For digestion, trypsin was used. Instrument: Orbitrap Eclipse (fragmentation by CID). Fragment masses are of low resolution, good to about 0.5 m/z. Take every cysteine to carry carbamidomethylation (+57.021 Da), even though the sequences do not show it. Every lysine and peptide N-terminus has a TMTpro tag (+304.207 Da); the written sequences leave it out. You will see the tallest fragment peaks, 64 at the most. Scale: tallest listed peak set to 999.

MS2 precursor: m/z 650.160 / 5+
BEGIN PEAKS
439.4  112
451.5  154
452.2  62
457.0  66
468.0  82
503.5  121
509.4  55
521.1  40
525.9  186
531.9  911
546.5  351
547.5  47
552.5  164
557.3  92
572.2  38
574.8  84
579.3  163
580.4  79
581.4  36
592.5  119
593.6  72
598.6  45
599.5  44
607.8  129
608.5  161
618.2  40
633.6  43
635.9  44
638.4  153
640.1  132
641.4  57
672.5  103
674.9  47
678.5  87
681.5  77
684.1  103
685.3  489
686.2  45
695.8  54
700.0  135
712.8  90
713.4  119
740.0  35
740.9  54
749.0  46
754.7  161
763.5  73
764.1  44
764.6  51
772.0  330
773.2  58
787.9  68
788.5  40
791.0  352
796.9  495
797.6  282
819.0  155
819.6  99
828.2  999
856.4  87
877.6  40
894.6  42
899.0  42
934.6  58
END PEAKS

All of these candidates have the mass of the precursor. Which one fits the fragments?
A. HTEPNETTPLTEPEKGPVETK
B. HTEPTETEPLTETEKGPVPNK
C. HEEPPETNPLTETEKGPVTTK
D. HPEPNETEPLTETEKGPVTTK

Best fit: A

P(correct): 0.99
Annotation:
b12++: 828.2
b16+++: 791.0
b15+++: 772.0
y2: 552.5
b11-H2O++: 754.7
b12-H2O++: 819.0
y1: 451.5
y5++: 439.4
b3: 672.5
y7++: 684.1
b7++: 557.3
b18+++: 856.4
y6++: 468.0
y3: 681.5
y6: 934.6
y5: 877.6